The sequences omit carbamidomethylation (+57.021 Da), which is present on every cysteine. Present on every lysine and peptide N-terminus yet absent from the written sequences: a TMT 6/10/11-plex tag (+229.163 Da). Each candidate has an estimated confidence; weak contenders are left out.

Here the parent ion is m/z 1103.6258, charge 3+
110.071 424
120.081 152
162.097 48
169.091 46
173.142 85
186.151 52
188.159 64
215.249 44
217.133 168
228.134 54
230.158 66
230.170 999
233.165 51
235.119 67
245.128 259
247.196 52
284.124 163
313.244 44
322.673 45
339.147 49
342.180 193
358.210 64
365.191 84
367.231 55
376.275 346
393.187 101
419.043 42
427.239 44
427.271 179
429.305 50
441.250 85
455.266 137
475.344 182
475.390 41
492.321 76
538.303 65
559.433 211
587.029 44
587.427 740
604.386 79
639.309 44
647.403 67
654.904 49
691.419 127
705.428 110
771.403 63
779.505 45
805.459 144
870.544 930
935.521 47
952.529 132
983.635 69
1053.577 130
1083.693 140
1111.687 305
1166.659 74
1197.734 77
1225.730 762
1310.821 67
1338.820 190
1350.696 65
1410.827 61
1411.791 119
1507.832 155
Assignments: 376.28 = y1+ +K | 475.34 = y2+ +V | 604.39 = y3+ +E | 691.42 = y4+ +S | 805.46 = y5+ +N | 952.53 = y6+ +F | 1053.58 = y7+ +T | 1166.66 = y8+ +I | 1507.83 = y11+ +PPF | 587.43 = b1+ +K | 870.54 = b4+ +PAD | 983.64 = b5+ +L | 492.32 = b5++ | 1111.69 = b6+ +Q | 1225.73 = b7+ +N | 1338.82 = b8+ +L | 705.43 = b9++ +A | 559.43 = a1+ | 1083.69 = a6+ | 1197.73 = a7+ | 1310.82 = a8+ | 217.13 = internal-PF-CO | 228.13 = internal-NL | 235.12 = internal-HP | 245.13 = internal-PF | 284.12 = internal-PAD | 342.18 = internal-PPF | 358.21 = internal-PFI | 393.19 = internal-PGTH | 455.27 = internal-PPFI | 639.31 = internal-PADLQN | 110.07 = immonium H | 120.08 = immonium F | 230.17 = intact tag
Best match: KPADLQNLAPGTHPPFITFNSEVK, 0.99
Modified residues: only the fixed ones; Chemical formula: C144[13C]12H245N34[15N]3O41; Calculated monoisotopic mass: 3307.8537 Da; Intensity explained: 81%; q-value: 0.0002; From protein: Chloride intracellular channel protein 4 (CLIC4, Q9Y696); Organism: Homo sapiens; Observed mass: 3307.856 Da; Stretches of unproven order: P2-D4, P10-H13, P14-F16

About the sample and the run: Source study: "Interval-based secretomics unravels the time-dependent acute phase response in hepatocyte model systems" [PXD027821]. Organism(s): Homo sapiens. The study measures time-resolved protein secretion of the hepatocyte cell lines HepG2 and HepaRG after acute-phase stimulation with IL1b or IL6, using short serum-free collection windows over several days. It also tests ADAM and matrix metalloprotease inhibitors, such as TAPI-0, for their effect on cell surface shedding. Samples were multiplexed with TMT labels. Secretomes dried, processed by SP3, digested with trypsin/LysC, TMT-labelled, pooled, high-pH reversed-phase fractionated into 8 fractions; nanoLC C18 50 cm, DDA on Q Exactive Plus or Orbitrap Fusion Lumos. Enzymatic digestion was performed using trypsin.